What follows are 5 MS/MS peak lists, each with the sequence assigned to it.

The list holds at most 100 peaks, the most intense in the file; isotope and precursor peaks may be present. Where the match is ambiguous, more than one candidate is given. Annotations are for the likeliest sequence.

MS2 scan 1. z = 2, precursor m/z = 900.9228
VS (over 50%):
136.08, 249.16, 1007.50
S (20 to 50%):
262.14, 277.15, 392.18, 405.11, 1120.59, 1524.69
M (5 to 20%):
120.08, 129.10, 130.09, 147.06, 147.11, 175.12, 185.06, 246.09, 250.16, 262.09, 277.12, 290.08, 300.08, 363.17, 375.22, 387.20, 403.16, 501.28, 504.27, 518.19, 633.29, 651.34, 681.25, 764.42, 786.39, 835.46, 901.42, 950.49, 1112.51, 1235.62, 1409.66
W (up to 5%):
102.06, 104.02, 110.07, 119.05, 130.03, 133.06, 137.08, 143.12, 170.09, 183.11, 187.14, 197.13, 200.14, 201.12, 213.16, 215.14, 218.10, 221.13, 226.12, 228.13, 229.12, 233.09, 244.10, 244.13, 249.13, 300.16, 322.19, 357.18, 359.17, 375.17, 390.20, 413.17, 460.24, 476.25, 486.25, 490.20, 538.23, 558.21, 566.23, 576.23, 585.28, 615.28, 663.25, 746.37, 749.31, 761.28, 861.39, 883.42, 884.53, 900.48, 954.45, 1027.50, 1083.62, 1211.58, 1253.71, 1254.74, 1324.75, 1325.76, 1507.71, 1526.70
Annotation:
147.11,y1 +K
262.14,y2 +D
375.22,y3 +I
504.27,y4 +E
651.34,y5 +F
764.42,y6 +L
835.46,y7 +A
950.49,y8 +D
1007.50,y9 +G
1120.59,y10 +I
1235.62,y11 +D
1409.66,y12 +C[+71.0371]
1524.69,y13 +D
277.15,b2 +YL
392.18,b3 +D
566.23,b4 +C[+71.0371]
681.25,b5 +D
129.10,y1-H2O
130.09,y1-NH3
244.13,y2-H2O
486.25,y4-H2O
663.25,b5-H2O
249.16,a2
538.23,a4
201.12,int(LD-CO)
229.12,int(LD)
244.10,int(GDA)
277.12,int(FE)
290.08,int(DC[+71.0371])
300.16,int(DAL)
357.18,int(IGDA)
390.20,int(LFE)
403.16,int(LDC[+71.0371])
405.11,int(DC[+71.0371]D)
518.19,int(LDC[+71.0371]D)
102.06,immonium E
120.08,immonium F
136.08,immonium Y
137.08,immonium Y iso1
250.16,a2 iso1
Peptide call: YLDC[+71.0371]DIGDALFEIDK (prob. 90%)
Organism: Bacillus subtilis

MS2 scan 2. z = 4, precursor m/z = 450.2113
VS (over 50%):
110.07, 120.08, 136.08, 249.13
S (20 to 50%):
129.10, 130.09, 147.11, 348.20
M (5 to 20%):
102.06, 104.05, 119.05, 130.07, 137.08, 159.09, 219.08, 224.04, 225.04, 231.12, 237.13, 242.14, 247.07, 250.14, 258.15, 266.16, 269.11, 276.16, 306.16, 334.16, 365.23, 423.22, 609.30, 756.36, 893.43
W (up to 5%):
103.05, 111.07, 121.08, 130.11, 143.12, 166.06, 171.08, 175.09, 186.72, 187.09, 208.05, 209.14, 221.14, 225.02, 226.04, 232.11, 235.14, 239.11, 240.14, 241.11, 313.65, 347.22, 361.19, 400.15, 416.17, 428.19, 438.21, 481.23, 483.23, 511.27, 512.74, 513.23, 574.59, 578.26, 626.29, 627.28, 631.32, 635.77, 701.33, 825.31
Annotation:
147.11,y1 +K
276.16,y2 +E
423.22,y3 +F
609.30,y4 +W
756.36,y5 +F
893.43,y6 +H
512.74,y7++ +M
578.26,y8++ +M
635.77,y9++ +D
266.16,b2 +KH
365.23,b3 +V
129.10,y1-H2O
130.09,y1-NH3
258.15,y2-H2O
438.21,y6-H2O++
249.13,b2-NH3
347.22,b3-H2O
348.20,b3-NH3
511.27,b4-NH3
626.29,b5-NH3
313.65,b5-NH3++
209.14,int(HV-CO)
219.08,int(DM-CO)
237.13,int(HV)
241.11,int(MH-CO)
247.07,int(DM)
269.11,int(MH)
306.16,int(FW-CO)
334.16,int(FW)
400.15,int(MMH)
416.17,int(MHF)
102.06,immonium E
104.05,immonium M
110.07,immonium H
120.08,immonium F
136.08,immonium Y
159.09,immonium W
111.07,immonium H iso1
121.08,immonium F iso1
130.11,y1-H2O iso1
137.08,immonium Y iso1
250.14,b2-NH3 iso1
Peptide call: KHVYDMMHFWFEK (prob. 99%)
Mods: none; Formula: C86H116N20O19S2; Organism: Bacillus subtilis

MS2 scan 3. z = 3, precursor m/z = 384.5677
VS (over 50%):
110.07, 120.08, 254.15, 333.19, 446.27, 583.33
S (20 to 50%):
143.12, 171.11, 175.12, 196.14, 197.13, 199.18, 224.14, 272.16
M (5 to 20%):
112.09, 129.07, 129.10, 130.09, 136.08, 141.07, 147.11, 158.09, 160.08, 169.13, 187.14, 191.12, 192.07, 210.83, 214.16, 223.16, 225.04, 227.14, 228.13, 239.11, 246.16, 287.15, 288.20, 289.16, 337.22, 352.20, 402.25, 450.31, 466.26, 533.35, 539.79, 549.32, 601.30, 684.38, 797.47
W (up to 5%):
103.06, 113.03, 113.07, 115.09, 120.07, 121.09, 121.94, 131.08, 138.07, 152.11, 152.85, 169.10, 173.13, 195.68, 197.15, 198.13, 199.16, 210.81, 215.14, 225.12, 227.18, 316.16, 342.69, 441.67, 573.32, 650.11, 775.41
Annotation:
175.12,y1 +R
246.16,y2 +A
333.19,y3 +S
446.27,y4 +I
583.33,y5 +H
684.38,y6 +T
342.69,y6++
797.47,y7 +L
158.09,y1-NH3
316.16,y3-NH3
224.14,b2-H2O
225.12,b2-NH3
337.22,b3-H2O
450.31,b4-H2O
214.16,a2
254.15,int(ISA-H2O)
272.16,int(ISA)
352.20,int(LTH)
110.07,immonium H
112.09,immonium R-NH3
Peptide call: QLILTHISAR (prob. 99%)
Mods: none; Formula: C51H90N16O14; Organism: Bacillus subtilis

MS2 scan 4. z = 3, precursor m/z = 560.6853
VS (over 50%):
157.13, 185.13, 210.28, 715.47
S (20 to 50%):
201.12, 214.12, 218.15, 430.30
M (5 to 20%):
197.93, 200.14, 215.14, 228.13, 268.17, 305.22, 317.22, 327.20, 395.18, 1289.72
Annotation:
218.15,y2 +AK
317.22,y3 +V
430.30,y4 +I
715.47,y7 +ATI
185.13,b2 +AI
200.14,y2-H2O
201.12,y2-NH3
157.13,a2
214.12,int(VN)
215.14,int(TI)
228.13,int(NL)
327.20,int(IVN)
Peptide call: AIVNLIGNGIATIIVAK (prob. 90%)
Mods: none; Formula: C77H138N20O21; Organism: Bacillus subtilis

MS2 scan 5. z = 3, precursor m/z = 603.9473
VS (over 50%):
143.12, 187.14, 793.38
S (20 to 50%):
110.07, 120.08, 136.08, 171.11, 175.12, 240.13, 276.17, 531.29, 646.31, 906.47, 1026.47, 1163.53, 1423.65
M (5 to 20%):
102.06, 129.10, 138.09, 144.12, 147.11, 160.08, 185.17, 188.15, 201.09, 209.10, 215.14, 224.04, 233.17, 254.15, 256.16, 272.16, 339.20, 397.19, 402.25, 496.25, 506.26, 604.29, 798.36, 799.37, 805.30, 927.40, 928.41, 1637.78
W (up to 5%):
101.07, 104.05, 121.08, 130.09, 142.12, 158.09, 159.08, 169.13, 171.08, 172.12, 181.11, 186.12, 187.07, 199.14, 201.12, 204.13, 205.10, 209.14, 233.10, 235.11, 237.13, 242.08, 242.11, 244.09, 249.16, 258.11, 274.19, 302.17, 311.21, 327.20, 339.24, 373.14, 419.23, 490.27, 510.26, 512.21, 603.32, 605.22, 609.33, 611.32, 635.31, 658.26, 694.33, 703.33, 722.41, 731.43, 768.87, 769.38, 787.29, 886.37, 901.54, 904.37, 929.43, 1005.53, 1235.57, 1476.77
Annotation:
175.12,y1 +R
274.19,y2 +V
402.25,y3 +Q
531.29,y4 +E
646.31,y5 +D
793.38,y6 +F
906.47,y7 +I
1005.53,y8 +V
233.10,b2 +MT
805.30,b8
904.37,b9 +V
158.09,y1-NH3
787.29,b8-H2O
886.37,b9-H2O
205.10,a2
244.09,int(GEG)
258.11,int(GEA)
373.14,int(DEQ)
101.07,immonium Q
102.06,immonium E
104.05,immonium M
120.08,immonium F
121.08,immonium F iso1
Peptide call: MTGEGEAEVIFDEQVR (prob. 99%)
Mods: none; Formula: C76H120N20O29S; Organism: Bacillus subtilis

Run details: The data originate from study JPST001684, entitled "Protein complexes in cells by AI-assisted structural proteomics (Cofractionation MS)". Source organism: Bacillus subtilis subsp. subtilis str. 168. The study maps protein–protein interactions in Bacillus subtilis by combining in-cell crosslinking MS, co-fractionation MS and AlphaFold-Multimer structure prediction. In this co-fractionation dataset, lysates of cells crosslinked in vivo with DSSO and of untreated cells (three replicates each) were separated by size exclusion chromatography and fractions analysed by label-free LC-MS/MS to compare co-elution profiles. Proteolysis was carried out with trypsin. The instrument in this experiment was Q Exactive.